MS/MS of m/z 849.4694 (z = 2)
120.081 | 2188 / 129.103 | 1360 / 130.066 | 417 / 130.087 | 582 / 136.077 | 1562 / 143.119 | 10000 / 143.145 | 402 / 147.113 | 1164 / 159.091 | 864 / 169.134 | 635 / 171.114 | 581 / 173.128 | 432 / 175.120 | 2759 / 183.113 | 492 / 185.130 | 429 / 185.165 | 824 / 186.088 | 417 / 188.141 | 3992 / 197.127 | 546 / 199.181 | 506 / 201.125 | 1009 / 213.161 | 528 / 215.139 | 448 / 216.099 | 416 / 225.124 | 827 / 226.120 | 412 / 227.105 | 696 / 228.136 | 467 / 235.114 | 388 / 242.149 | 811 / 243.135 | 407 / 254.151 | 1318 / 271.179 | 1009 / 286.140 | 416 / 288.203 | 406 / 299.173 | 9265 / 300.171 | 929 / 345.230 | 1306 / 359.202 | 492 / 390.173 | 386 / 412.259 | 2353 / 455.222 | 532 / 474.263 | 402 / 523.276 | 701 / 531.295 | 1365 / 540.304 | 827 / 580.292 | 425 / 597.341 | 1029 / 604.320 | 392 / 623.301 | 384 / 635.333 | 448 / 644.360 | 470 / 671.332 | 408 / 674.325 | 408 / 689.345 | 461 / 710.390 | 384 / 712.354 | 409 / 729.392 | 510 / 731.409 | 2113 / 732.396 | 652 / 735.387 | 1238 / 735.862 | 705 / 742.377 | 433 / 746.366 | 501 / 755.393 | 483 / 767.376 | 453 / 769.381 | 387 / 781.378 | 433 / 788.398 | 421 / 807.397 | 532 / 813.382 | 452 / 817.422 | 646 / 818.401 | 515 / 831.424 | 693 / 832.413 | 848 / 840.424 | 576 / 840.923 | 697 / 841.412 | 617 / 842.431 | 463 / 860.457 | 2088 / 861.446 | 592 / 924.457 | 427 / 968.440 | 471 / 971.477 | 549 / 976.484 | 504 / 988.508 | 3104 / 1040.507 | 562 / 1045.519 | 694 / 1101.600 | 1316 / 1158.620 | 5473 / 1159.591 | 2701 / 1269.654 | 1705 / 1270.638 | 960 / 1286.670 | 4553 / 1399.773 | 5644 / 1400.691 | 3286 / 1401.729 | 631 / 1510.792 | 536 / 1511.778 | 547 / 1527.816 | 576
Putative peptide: [Carbamidomethyl]-LQIQGLQESLGEGIR (confidence 90%)
Modified residues: carbamidomethylation on the N-terminus | Elemental formula: C72H124N22O25 | Theoretical neutral mass: 1696.9108 Da | Error: +7.9 ppm | Backbone bonds with an ion: 14 of 14 | Protein's organism: Homo sapiens | Measured neutral mass: 1696.924 Da | Order taken from the database: none
Peak assignments: {"143.119": "a1+", "171.114": "b1+", "173.128": "internal SL-CO", "175.120": "y1+", "183.113": "internal SL-H2O", "186.088": "internal QG", "201.125": "internal SL", "242.149": "internal QI", "271.179": "a2+", "288.203": "y2+", "299.173": "b2+", "345.230": "y3+", "412.259": "b3+", "474.263": "y4+", "531.295": "y5+", "540.304": "b4+", "597.341": "b5+", "635.333": "y12-NH3++", "644.360": "y6+", "731.409": "y7+", "755.393": "y14-H2O++", "842.431": "y8-H2O+", "860.457": "y8+", "971.477": "y9-NH3+", "988.508": "y9+", "1101.600": "y10+", "1158.620": "y11+", "1269.654": "y12-NH3+", "1286.670": "y12+", "1399.773": "y13+", "1510.792": "y14-NH3+", "1527.816": "y14+"}

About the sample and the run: The sample was taken from Homo sapiens. Conditions of this sample: material: kidney biopsy, formalin-fixed paraffin-embedded; clinical group: focal segmental glomerulosclerosis (children). Protease: trypsin. The instrument in this experiment was Q Exactive HF; ions were fragmented by HCD.